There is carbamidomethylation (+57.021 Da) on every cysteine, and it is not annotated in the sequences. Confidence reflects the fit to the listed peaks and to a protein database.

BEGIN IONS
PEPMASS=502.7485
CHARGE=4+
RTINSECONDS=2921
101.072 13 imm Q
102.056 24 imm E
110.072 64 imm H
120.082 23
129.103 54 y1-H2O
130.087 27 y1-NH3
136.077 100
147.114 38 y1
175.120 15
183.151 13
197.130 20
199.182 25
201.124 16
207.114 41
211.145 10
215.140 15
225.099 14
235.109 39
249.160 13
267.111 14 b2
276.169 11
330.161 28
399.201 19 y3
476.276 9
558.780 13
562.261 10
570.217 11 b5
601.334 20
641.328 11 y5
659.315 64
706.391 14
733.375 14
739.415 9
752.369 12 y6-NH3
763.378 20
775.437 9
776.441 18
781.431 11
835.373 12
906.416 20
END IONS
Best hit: HESTDKEVAELQELHDK (0.90)
Molecular formula: C84H134N24O33; Precursor error: +5.2 ppm; Matched intensity: 31%; Cleavages seen: 5 of 16; From protein: Eisosome protein 1 (EIS1, A0A1D8PJ10); Residues: 533-549; Protein's organism: Candida albicans; Precursor neutral mass: 2006.965 Da; Order not fixed by the main ion series: H1-E2, S3-D5, K6-Q12, E13-L14, H15-D16

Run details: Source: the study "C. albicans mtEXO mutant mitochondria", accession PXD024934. Origin (species): Candida albicans. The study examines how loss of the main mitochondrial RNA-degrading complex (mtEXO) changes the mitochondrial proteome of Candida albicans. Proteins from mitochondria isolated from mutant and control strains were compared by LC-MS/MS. Enzyme: trypsin. The spectra come from LTQ Orbitrap Elite, and fragmentation was by HCD.